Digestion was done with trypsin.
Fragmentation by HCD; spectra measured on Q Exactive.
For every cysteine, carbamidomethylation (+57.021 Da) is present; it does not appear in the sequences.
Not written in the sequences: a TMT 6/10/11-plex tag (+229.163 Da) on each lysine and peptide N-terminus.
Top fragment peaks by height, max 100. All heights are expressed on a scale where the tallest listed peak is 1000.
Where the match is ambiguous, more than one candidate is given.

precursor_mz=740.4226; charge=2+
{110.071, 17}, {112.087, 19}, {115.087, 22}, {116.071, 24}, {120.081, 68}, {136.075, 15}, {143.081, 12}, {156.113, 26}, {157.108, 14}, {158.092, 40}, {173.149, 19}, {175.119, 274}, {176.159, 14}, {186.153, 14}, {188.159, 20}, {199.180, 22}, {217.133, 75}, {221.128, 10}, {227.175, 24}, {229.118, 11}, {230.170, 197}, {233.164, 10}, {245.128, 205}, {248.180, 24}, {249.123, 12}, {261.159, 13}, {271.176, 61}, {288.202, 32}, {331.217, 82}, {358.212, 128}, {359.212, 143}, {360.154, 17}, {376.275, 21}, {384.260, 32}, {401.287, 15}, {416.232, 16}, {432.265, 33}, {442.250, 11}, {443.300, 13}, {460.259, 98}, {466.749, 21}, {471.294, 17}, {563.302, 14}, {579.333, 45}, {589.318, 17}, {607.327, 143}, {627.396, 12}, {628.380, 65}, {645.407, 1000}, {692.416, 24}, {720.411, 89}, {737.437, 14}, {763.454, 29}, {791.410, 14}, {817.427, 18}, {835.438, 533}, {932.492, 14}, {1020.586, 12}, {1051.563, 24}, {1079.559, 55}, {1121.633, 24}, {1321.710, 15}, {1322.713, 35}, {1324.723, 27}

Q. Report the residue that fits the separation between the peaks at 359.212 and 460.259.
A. The peaks are 101.047 apart, matching threonine (T) with residue mass 101.048.

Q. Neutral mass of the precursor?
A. (m/z − 1.00728) × 2 = 1478.831 Da.

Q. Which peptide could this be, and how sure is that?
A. ETFLDPFILR (confident)

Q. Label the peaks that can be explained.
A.
mz,ion
175.119,y(1)
288.202,y(2)
401.287,y(3)
645.407,y(5)
1020.586,y(8)
1121.633,y(9)
359.212,b(1)
460.259,b(2)
607.327,b(3)
720.411,b(4)
835.438,b(5)
932.492,b(6)
1079.559,b(7)
157.108,y(1)-H2O
158.092,y(1)-NH3
271.176,y(2)-NH3
384.260,y(3)-NH3
628.380,y(5)-NH3
442.250,b(2)-H2O
589.318,b(3)-H2O
817.427,b(5)-H2O
331.217,a(1)
432.265,a(2)
579.333,a(3)
692.416,a(4)
1051.563,a(7)
199.180,internal IL-CO
217.133,internal PF-CO
221.128,internal TF-CO
227.175,internal IL
229.118,internal LD
233.164,internal FL-CO
245.128,internal PF
249.123,internal TF
261.159,internal FL
358.212,internal PFI
360.154,internal DPF
471.294,internal PFIL
112.087,R-NH3 immonium
120.081,F immonium
230.170,whole tag

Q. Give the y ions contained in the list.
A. y1, y2, y3, y5, y8 and y9.

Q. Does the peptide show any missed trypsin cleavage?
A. None were missed.

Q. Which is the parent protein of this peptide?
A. Receptor-type tyrosine-protein phosphatase gamma (Ptprg, Q05909), residues 230 to 239.